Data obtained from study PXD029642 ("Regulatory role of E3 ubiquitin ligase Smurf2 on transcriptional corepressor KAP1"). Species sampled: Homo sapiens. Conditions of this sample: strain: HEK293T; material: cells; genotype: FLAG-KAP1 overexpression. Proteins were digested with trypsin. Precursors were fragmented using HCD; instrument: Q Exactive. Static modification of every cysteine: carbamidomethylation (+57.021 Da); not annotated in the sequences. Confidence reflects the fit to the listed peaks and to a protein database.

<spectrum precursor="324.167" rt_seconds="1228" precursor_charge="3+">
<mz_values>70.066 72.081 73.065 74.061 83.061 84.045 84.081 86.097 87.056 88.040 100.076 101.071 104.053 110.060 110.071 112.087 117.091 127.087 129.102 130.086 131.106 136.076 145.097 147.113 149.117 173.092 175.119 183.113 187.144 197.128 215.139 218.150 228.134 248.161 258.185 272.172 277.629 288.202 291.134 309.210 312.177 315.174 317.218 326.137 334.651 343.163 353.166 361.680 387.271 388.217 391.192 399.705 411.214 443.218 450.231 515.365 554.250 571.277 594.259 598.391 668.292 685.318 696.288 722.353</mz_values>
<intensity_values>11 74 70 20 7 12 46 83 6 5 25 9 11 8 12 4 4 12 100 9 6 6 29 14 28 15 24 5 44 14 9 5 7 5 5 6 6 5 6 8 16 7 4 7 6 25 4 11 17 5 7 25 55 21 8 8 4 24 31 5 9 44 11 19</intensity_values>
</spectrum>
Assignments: {"175.119": "y_1", "312.177": "y_2", "443.218": "y_3", "571.277": "y_4", "685.318": "y_5", "343.163": "y_5(2+)", "399.705": "y_6(2+)", "450.231": "y_7(2+)", "173.092": "b_2", "554.250": "y_4-NH3", "277.629": "y_4-NH3(2+)", "668.292": "y_5-NH3", "334.651": "y_5-NH3(2+)", "391.192": "y_6-NH3(2+)", "145.097": "a_2", "74.061": "T immonium", "84.045": "Q-NH3 immonium", "86.097": "L/I immonium", "87.056": "N immonium", "101.071": "Q immonium", "104.053": "M immonium", "110.071": "H immonium", "112.087": "R-NH3 immonium"}
Likeliest peptide: ATLNQMHR (prob. 99%)
Elemental formula: C39H67N15O12S
Theoretical neutral mass: 969.4814 Da
Cleavages seen: 7 of 7
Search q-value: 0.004
Protein: Small ribosomal subunit protein uS12m (MRPS12, O15235)
Position in protein: 31-38
Precursor neutral mass: 969.479 Da
Termini: one end was not made by the enzyme